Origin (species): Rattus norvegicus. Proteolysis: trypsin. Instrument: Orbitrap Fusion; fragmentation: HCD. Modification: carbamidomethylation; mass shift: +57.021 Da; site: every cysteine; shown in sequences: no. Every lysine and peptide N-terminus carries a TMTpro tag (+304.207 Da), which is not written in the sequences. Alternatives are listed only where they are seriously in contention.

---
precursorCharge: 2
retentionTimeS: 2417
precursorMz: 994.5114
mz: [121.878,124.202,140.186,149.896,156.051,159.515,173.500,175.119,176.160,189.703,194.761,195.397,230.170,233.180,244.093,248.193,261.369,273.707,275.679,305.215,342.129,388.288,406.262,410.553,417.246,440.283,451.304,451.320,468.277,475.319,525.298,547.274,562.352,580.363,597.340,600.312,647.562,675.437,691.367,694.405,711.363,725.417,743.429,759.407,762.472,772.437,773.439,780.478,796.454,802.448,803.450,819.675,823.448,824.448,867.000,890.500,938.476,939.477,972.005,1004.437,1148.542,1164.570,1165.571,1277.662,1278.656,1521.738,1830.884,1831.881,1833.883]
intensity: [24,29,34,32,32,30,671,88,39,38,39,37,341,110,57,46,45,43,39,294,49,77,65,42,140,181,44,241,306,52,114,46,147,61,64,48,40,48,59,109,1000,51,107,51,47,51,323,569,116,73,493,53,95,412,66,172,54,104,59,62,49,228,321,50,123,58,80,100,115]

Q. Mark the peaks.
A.
244.09 → internal-GAD
305.22 → intact tag
342.13 → internal-PED
440.28 → a1
451.32 → y1
468.28 → b1
525.30 → b2
562.35 → y2-H2O
580.36 → y2
694.41 → y3
711.36 → b4
796.45 → a5
823.45 → y4
824.45 → b5
938.48 → y5
1164.57 → y7
1165.57 → b8
1277.66 → y8

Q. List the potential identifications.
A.
- YGADIPEDENEK, 99%